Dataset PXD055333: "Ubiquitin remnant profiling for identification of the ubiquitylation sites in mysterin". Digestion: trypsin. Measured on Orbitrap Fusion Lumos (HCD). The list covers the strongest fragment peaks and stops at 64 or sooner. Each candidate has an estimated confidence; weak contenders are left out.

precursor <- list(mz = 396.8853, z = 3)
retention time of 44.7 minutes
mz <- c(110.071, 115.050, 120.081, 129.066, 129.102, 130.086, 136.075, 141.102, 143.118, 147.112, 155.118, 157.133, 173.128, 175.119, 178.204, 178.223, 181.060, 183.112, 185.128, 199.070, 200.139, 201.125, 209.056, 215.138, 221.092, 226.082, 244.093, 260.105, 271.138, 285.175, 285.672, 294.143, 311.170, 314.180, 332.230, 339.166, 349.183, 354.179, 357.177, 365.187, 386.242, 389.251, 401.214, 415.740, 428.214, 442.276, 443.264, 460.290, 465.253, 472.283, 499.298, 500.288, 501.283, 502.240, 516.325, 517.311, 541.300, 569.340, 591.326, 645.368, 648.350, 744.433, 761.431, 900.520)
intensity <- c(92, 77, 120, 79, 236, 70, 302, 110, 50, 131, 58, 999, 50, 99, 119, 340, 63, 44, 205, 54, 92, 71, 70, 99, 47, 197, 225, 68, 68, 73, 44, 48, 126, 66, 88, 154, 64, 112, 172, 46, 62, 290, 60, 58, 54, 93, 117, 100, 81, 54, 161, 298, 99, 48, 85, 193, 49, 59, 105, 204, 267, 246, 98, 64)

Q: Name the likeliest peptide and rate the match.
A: AIENLMQK[GG]K (confident)

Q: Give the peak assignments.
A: 129.102 = y(1)-H2O+ | 130.086 = y(1)-NH3+ | 147.112 = y(1)+ | 157.133 = a(2)+ | 185.128 = b(2)+ | 339.166 = int. IEN-H2O | 357.177 = int. IEN | 389.251 = y(2)+ | 428.214 = b(4)+ | 499.298 = y(3)-H2O+ | 500.288 = y(3)-NH3+ | 502.240 = int. MQK[GG] | 517.311 = y(3)+ | 541.300 = b(5)+ | 648.350 = y(4)+ | 761.431 = y(5)+

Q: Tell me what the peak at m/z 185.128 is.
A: The ion b(2)+ accounts for m/z 185.128: the first 2 residues (AI), charge 1+.